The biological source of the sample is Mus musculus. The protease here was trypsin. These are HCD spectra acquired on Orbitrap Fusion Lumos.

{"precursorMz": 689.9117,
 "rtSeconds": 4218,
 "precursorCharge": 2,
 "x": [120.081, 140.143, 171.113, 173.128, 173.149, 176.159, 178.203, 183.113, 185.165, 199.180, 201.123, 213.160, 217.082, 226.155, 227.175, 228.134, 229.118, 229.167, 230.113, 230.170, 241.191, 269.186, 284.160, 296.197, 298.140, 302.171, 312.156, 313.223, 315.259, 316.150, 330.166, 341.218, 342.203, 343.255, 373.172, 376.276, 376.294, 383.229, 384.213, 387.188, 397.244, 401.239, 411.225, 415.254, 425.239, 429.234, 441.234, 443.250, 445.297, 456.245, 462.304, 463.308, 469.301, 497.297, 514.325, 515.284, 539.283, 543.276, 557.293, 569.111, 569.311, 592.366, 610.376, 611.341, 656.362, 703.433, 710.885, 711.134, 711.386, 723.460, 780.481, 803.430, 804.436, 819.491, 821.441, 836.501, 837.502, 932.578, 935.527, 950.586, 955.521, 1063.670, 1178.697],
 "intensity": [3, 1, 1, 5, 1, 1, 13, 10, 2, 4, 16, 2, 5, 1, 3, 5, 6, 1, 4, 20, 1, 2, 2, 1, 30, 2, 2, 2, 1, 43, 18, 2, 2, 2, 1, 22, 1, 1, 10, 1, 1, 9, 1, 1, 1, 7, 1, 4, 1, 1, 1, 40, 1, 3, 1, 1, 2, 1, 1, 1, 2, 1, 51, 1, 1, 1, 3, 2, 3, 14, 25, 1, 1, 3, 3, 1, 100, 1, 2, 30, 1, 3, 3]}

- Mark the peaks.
  376.276 is y1 +K(+229.16) | 463.308 is y2 +S | 610.376 is y3 +F | 723.460 is y4 +L | 780.481 is y5 +G | 837.502 is y6 +G | 950.586 is y7 +L | 1063.670 is y8 +L | 1178.697 is y9 +D | 201.123 is b2 +VT | 316.150 is b3 +D | 429.234 is b4 +L | 656.362 is b7 +LGG | 445.297 is y2-H2O | 592.366 is y3-H2O | 819.491 is y6-H2O | 932.578 is y7-H2O | 183.113 is b2-H2O | 298.140 is b3-H2O | 411.225 is b4-H2O | 173.128 is a2 | 401.239 is a4 | 171.113 is int(LG) | 199.180 is int(LL-CO) | 217.082 is int(TD) | 227.175 is int(LL) | 228.134 is int(LGG) | 229.118 is int(DL) | 312.156 is int(TDL-H2O) | 330.166 is int(TDL) | 341.218 is int(LLGG) | 342.203 is int(DLL) | 443.250 is int(TDLL) | 120.081 is F immonium | 230.170 is cleaved tag

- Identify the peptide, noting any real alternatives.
  VTDLLGGLFSK(+229.16), probability 0.99

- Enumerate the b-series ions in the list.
  b2, b3, b4 and b7.